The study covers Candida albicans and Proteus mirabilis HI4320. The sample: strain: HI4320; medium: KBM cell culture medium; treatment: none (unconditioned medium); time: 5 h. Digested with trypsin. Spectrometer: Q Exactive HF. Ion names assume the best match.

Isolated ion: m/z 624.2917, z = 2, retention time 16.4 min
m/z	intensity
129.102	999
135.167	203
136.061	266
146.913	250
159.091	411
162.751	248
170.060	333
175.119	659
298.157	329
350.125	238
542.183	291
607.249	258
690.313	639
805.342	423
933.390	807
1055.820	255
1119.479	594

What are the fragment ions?
175.12 y(1) +R; 690.31 y(6); 805.34 y(7) +D; 1119.48 y(9) +WQ; 298.16 b(2)-NH3; 159.09 Imm-W

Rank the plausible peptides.
KWQDQSGQDR
P(correct): 0.99

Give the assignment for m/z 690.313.
The identity of the m/z 690.313 peak is y(6): the last 6 residues (QSGQDR), charge 1+.